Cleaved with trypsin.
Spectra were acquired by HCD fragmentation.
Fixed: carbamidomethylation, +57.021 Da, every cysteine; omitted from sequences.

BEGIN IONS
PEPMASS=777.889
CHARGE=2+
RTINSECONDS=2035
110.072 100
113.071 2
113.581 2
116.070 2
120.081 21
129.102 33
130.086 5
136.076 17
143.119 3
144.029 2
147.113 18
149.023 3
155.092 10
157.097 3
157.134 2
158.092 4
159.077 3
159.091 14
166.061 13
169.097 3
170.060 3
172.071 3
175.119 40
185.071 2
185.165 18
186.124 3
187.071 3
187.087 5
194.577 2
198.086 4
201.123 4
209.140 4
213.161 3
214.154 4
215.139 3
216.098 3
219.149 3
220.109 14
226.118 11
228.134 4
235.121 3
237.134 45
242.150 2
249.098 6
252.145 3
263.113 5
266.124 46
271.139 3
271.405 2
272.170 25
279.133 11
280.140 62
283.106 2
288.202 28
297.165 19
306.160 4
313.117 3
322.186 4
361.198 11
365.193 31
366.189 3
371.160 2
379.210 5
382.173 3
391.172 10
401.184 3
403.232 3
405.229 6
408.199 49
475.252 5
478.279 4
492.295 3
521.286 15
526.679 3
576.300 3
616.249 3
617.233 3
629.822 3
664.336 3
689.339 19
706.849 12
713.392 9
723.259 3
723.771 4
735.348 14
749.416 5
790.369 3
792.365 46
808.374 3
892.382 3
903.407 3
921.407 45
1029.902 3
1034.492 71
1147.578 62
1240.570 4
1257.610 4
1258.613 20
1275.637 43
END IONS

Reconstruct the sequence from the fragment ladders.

With m/z 777.889 and charge 2+, the precursor has a neutral mass of 1553.763 Da.

For the y series, read from the C-terminus and start from water plus a proton (19.018):
y1 175.119: +156.101 = R
y2 306.160: +131.041 = M
y3 405.229: +99.069 = V
y 735.348: +330.119 = residues not identified by this step
y 792.365: +57.017 = G
y 921.407: +129.042 = E
y 1034.492: +113.085 = L/I
y 1147.578: +113.086 = L/I
y 1275.637: +128.059 = Q
From the final y ion to the full peptide (MH+): 279.13 = residues not identified by this step

b ladder from the N-terminus, baseline proton = 1.007:
b 280.140: +279.133 = residues not identified by this step
b 408.199: +128.059 = Q
b 521.286: +113.087 = L/I

Together the steps give (279.133 Da)QLLEG(330.119 Da)VMR, with each open stretch written as its mass. Read L as L or I.

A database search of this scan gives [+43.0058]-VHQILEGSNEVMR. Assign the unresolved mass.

279.133: [+43.0058]-VH, 279.133 by calculation
330.119: SNE, 330.118 by calculation
The whole peptide comes to 1553.762 Da, against 1553.763 measured.

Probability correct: 99%
Annotated peaks: imm(H) 110.072; y1-NH3 158.092; internal-EG-CO 159.077; y1 175.119; internal-EG 187.071; internal-QI-CO 214.154; internal-QI 242.150; a2 252.145; internal-HQ 266.124; b2 280.140; y2 306.160; internal-HQI 379.210; b3-NH3 391.172; y3 405.229; b3 408.199; internal-HQIL 492.295; b4 521.286; y12++ 706.849; y6 735.348; y7 792.365; y8-H2O 903.407; y8 921.407; y9 1034.492; y10 1147.578; y11-H2O 1257.610; y11-NH3 1258.613; y11 1275.637